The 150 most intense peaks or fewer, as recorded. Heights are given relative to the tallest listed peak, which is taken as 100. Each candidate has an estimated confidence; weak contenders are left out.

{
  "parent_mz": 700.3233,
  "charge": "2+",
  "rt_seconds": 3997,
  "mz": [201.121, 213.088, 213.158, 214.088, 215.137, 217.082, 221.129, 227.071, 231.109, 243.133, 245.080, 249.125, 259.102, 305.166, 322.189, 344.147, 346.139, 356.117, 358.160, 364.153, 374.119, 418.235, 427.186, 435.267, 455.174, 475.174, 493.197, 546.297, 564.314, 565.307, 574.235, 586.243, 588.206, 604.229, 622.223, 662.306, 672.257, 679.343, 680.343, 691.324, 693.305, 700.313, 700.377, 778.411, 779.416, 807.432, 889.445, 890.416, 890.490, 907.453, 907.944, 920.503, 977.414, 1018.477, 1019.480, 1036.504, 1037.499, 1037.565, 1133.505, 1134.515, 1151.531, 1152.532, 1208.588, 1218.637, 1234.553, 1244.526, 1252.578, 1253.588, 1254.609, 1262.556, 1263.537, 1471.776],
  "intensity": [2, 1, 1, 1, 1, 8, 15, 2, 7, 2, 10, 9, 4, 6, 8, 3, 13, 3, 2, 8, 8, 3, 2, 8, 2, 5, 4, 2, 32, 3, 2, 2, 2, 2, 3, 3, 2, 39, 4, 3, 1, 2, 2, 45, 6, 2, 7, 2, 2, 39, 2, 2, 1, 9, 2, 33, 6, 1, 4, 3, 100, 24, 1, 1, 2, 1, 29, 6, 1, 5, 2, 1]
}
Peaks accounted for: 322.189 y2 +FR; 435.267 y3 +L; 564.314 y4 +E; 679.343 y5 +D; 778.411 y6 +V; 907.453 y7 +E; 1036.504 y8 +E; 1151.531 y9 +D; 1252.578 y10 +T; 249.125 b2 +FT; 364.153 b3 +D; 493.197 b4 +E; 305.166 y2-NH3; 546.297 y4-H2O; 662.306 y5-NH3; 889.445 y7-H2O; 890.416 y7-NH3; 1018.477 y8-H2O; 1133.505 y9-H2O; 1234.553 y10-H2O; 231.109 b2-H2O; 346.139 b3-H2O; 604.229 b5-H2O; 221.129 a2; 691.324 precursor-H2O²⁺; 217.082 internal TD; 245.080 internal DE; 344.147 internal EVD; 358.160 internal EEV; 374.119 internal DEE; 680.343 y5 iso1; 779.416 y6 iso1; 1019.480 y8-H2O iso1; 1037.499 y8 iso1; 1134.515 y9-H2O iso1; 1152.532 y9 iso1; 1253.588 y10 iso1
Interpretation: FTDEEVDELFR, 99%
Modifications: none; Intensity explained: 89%; Cleavages seen: 9 of 10; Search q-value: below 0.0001; Stretches of unproven order: F10-R11

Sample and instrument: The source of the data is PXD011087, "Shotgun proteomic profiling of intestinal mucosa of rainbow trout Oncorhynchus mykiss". The material is from Oncorhynchus mykiss. Protein cleavage by trypsin. Data acquired on TripleTOF 5600.